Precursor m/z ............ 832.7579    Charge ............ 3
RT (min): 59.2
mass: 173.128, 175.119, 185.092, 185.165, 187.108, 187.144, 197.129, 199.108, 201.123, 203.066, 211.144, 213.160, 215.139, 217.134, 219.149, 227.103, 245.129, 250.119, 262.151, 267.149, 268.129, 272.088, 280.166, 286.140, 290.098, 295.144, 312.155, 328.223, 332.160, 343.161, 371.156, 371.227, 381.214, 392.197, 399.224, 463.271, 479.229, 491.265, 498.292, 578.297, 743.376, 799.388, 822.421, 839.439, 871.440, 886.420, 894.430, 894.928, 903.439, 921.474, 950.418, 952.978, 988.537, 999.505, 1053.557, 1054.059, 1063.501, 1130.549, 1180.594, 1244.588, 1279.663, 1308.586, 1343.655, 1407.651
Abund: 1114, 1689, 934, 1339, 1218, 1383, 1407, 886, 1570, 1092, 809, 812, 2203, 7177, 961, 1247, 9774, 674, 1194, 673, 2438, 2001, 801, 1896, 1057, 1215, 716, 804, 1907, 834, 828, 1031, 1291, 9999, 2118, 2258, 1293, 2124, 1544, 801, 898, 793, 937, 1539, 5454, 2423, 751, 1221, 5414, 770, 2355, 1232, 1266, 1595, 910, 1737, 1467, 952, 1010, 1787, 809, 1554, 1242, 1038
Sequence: ISPFFVPSTIVNMISGHM(ox)SIM(ox)R (90%)
Precursor mass error: +5.8 ppm
Intensity explained: 30%
Bonds covered: 8 of 21
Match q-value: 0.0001
Source protein: 3-oxoacyl-[acyl-carrier-protein] synthase 2 (fabF, B6EJ01)
Residues: 130-151
Organism: Aliivibrio salmonicida
Neutral mass: 2495.252 Da
Order taken from the database: I1-S2, P3-F5, P7-I10, N12-M13, S15-M21
Interpreted peaks:
m/z 173.128: a2
m/z 175.119: y1
m/z 201.123: b2
m/z 280.166: b3-H2O
m/z 799.388: y7-CH4SO
m/z 871.440: y16-CH4SO^2
m/z 886.420: y8-CH4SO
m/z 894.430: y16-H2O^2
m/z 894.928: y16-NH3^2
m/z 903.439: y16^2
m/z 950.418: y8
m/z 952.978: y17^2
m/z 999.505: y9-CH4SO
m/z 1063.501: y9
m/z 1130.549: y10-CH4SO
m/z 1244.588: y11-CH4SO
m/z 1308.586: y11
m/z 1343.655: y12-CH4SO
m/z 1407.651: y12

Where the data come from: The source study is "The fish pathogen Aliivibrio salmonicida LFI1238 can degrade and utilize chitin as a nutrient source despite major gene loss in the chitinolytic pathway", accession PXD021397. The analysed material came from Aliivibrio salmonicida LFI1238. Sample details: strain: LFI1238; medium: minimal medium with 1% beta-chitin as sole carbon source; time: mid-exponential phase. Digestion of the proteins employed trypsin. Which instrument and fragmentation? Q Exactive and HCD.